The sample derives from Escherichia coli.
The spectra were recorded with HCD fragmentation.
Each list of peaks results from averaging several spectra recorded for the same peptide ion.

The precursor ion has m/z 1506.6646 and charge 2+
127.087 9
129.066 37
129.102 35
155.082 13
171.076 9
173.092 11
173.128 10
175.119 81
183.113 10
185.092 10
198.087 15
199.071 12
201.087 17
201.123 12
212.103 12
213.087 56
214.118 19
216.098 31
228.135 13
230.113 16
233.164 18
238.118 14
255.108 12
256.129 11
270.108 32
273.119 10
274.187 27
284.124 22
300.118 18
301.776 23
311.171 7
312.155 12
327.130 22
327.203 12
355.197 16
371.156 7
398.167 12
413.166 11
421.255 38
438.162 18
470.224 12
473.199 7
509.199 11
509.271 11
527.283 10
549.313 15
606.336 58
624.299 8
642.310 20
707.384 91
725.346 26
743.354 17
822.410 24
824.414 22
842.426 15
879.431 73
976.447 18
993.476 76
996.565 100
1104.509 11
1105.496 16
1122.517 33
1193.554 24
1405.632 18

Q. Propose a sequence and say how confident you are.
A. PGTVATDTVVNT(+79.97)GAEGGPDAENGDTGQFVR 0.98

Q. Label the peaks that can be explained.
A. y6 707.384 | y1 175.119 | y9 993.476 | y8 879.431 | y5 606.336 | internal PD 213.087 | y3 421.255 | internal GA 129.066 | y10 1122.517 | internal GPD 270.108 | y2 274.187 | b8-H2O 725.346 | y7 822.410 | y11 1193.554 | internal PDA 284.124 | internal GGPD 327.130 | b9-H2O 824.414 | b7 642.310 | internal VN 214.118 | y9-NH3 976.447 | y13 1405.632 | b8 743.354 | internal AE 201.087 | b4 355.197 | y10-NH3 1105.496 | y4 549.313 | b9 842.426 | b3-H2O 238.118 | a3 228.135 | b2 155.082 | internal TV 201.123 | internal GGP 212.103 | a4 327.203 | y10-H2O 1104.509 | internal PDAE 413.166 | b3 256.129 | b6-H2O 509.271 | internal AT 173.092 | internal TV-CO 173.128 | b6 527.283 | internal PD-CO 185.092 | internal TV-H2O 183.113 | a2 127.087 | b7-H2O 624.299

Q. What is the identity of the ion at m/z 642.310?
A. m/z 642.310: b7, the first 7 residues (PGTVATD), charge 1+.

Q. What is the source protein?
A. Antigen 43 (flu, P39180), residues 179 to 208.

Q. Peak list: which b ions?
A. b2, b3, b4, b6, b7, b8 and b9.